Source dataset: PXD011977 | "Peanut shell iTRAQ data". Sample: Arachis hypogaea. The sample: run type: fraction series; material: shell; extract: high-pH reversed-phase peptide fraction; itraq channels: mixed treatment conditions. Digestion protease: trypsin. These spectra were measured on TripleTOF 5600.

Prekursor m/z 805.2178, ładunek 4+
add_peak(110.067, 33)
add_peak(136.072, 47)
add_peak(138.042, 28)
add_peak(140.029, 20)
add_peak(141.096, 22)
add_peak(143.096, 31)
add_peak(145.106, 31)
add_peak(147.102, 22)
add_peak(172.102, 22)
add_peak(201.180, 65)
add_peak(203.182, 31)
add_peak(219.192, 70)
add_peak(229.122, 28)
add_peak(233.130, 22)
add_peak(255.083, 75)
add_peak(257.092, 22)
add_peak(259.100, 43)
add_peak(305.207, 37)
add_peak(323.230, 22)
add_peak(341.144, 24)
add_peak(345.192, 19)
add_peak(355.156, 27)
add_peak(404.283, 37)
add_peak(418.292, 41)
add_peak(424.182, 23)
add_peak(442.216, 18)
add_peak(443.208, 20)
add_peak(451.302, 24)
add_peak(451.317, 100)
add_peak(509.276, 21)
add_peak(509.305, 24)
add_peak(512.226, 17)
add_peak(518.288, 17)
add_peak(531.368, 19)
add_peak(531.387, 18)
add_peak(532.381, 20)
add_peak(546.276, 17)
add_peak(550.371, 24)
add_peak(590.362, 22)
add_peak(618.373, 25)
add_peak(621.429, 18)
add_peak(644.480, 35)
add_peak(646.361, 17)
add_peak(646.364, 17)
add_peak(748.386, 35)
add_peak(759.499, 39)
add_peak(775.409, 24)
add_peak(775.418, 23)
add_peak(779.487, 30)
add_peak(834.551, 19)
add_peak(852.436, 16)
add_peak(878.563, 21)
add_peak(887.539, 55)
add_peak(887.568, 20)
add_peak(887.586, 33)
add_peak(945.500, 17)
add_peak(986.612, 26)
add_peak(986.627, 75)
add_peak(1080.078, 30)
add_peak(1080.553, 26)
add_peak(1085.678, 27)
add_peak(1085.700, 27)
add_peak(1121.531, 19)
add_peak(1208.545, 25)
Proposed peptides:
#1 [iTRAQ8plex]-LLIDQVVSTALPESQSPEQVSAAVK[iTRAQ8plex] | probable
Modifications: an iTRAQ 8-plex tag on the N-terminus and an iTRAQ 8-plex tag on K25; Calculated monoisotopic mass: 3216.8067 Da; Precursor mass error: +11.0 ppm; Explained intensity: 20%; Bond coverage: 10 of 24; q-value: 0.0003; Observed mass: 3216.842 Da
Interpreted peaks:
add_peak(110.067, 33) (unknown)
add_peak(136.072, 47) (unknown)
add_peak(138.042, 28) (unknown)
add_peak(140.029, 20) (unknown)
add_peak(141.096, 22) (unknown)
add_peak(143.096, 31) (unknown)
add_peak(145.106, 31) (unknown)
add_peak(147.102, 22) (unknown)
add_peak(172.102, 22) (unknown)
add_peak(201.180, 65) (unknown)
add_peak(203.182, 31) (unknown)
add_peak(219.192, 70) (unknown)
add_peak(229.122, 28) (unknown)
add_peak(233.130, 22) (unknown)
add_peak(255.083, 75) (unknown)
add_peak(257.092, 22) (unknown)
add_peak(259.100, 43) (unknown)
add_peak(305.207, 37) (unknown)
add_peak(323.230, 22) (unknown)
add_peak(341.144, 24) (unknown)
add_peak(345.192, 19) (unknown)
add_peak(355.156, 27) (unknown)
add_peak(404.283, 37) (unknown)
add_peak(418.292, 41) (b1)
add_peak(424.182, 23) (unknown)
add_peak(442.216, 18) (unknown)
add_peak(443.208, 20) (unknown)
add_peak(451.302, 24) (unknown)
add_peak(451.317, 100) (y1)
add_peak(509.276, 21) (unknown)
add_peak(509.305, 24) (unknown)
add_peak(512.226, 17) (unknown)
add_peak(518.288, 17) (unknown)
add_peak(531.368, 19) (unknown)
add_peak(531.387, 18) (b2)
add_peak(532.381, 20) (unknown)
add_peak(546.276, 17) (unknown)
add_peak(550.371, 24) (unknown)
add_peak(590.362, 22) (unknown)
add_peak(618.373, 25) (unknown)
add_peak(621.429, 18) (y3)
add_peak(644.480, 35) (unknown)
add_peak(646.361, 17) (unknown)
add_peak(646.364, 17) (unknown)
add_peak(748.386, 35) (unknown)
add_peak(759.499, 39) (b4)
add_peak(775.409, 24) (unknown)
add_peak(775.418, 23) (unknown)
add_peak(779.487, 30) (y5)
add_peak(834.551, 19) (unknown)
add_peak(852.436, 16) (unknown)
add_peak(878.563, 21) (y6)
add_peak(887.539, 55) (b5)
add_peak(887.568, 20) (unknown)
add_peak(887.586, 33) (unknown)
add_peak(945.500, 17) (unknown)
add_peak(986.612, 26) (b6)
add_peak(986.627, 75) (unknown)
add_peak(1080.078, 30) (unknown)
add_peak(1080.553, 26) (unknown)
add_peak(1085.678, 27) (b7)
add_peak(1085.700, 27) (unknown)
add_peak(1121.531, 19) (unknown)
add_peak(1208.545, 25) (unknown)